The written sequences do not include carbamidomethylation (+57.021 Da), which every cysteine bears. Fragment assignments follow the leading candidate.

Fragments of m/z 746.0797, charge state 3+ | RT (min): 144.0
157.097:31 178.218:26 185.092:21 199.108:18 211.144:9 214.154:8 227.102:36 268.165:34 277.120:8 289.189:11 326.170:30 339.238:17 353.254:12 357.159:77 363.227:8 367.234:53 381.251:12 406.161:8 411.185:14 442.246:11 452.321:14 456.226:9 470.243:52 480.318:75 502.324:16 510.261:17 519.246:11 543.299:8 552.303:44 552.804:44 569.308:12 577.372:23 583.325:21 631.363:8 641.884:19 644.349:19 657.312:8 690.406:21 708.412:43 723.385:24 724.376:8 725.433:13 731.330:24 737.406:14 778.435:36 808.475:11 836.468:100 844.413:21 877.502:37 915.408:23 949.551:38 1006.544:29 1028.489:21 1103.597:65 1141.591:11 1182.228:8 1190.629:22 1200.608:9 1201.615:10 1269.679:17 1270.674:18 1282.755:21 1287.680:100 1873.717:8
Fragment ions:
- int PS-CO, 157.097
- int PS, 185.092
- int PE-CO, 199.108
- b2, 211.144
- int PE, 227.102
- b3, 268.165
- int FE, 277.120
- int PEV, 326.170
- a4, 353.254
- int PMQ, 357.159
- int PGIV, 367.234
- b4, 381.251
- int FEE, 406.161
- int PSPE, 411.185
- a5, 452.321
- int VPMQ, 456.226
- int PMQI, 470.243
- b5, 480.318
- y4, 502.324
- int FEEL, 519.246
- y9-H2O²⁺, 543.299
- y9²⁺, 552.303
- y9²⁺ 13C, 552.804
- b6, 577.372
- y5, 631.363
- y11²⁺, 644.349
- b7-H2O, 690.406
- b7, 708.412
- y6, 778.435
- a8, 808.475
- b8, 836.468
- y7, 877.502
- b9, 949.551
- y8, 1006.544
- y9, 1103.597
- y10, 1190.629
- y11-H2O, 1269.679
- y11-H2O 13C, 1270.674
- y11, 1287.680
Best match: IPGIVPMQIPSPEVFEELIK (98%)
Error: -2.3 ppm; Explained intensity: 77%; Measured neutral mass: 2235.217 Da; Order not shown by the fragments: I1-P2, E17-K20

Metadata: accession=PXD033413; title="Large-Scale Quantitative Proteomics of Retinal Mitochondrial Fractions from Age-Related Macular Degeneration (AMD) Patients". The sample was sourced from Homo sapiens. Sample conditions: material: retinal pigment epithelium, organelle-enriched fraction; clinical group: early AMD (Minnesota Grading System stage 2). Proteins were digested with trypsin. Mass spectrometer: Orbitrap Fusion Lumos.